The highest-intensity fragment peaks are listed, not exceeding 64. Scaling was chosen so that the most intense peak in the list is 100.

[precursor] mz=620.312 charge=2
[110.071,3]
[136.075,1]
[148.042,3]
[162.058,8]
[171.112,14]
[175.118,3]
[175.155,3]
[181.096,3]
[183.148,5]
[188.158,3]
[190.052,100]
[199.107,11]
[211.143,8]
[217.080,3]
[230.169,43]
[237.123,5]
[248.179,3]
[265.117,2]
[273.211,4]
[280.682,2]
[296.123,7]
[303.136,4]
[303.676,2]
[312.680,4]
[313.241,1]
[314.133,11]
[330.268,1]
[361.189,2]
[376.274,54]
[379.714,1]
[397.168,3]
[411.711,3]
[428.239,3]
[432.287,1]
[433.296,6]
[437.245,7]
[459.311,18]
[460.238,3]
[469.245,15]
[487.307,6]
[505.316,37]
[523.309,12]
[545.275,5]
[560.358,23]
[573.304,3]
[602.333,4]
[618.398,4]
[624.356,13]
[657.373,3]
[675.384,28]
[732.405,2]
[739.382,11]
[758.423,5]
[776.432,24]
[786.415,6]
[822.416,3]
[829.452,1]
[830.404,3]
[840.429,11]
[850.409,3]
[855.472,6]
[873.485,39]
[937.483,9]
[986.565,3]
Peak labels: {"y1": 376.274, "y2": 523.309, "y3": 624.356, "y4": 739.382, "y5": 840.429, "y6": 937.483, "y6^2": 469.245, "b1": 190.052, "b2": 303.136, "y2-CH4SO": 459.311, "y3-CH4SO": 560.358, "y4-CH4SO": 675.384, "y4-H2O^2": 361.189, "y5-CH4SO": 776.432, "y5-H2O": 822.416, "y5-H2O^2": 411.711, "y6-CH4SO": 873.485, "y6-CH4SO^2": 437.245, "y6-H2O^2": 460.238, "y7-CH4SO": 986.565, "a1": 162.058, "PTD-H2O internal": 296.123, "PTD internal": 314.133, "cleaved tag": 230.169}
Leading candidate: [Acetyl]-M[Oxidation]LPTDTM[Oxidation]K[TMT6plex], probability 99%
Elemental formula: C49[13C]4H91N10[15N]O18S2
Calculated monoisotopic mass: 1238.6090 Da
Intensity explained: 71%
Backbone bonds with an ion: 7 of 7
Taxon: Chlamydomonas reinhardtii
Neutral mass: 1238.609 Da

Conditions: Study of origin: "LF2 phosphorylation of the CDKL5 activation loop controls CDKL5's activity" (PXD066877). Species sampled: Chlamydomonas reinhardtii. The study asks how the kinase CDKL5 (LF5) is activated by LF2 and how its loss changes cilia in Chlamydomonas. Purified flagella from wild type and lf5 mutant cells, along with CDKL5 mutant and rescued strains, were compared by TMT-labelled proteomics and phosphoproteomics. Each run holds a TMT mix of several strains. Sample conditions: method: TMT 6-plex, Q Exactive Plus. Digested with trypsin. The method of fragmentation was HCD.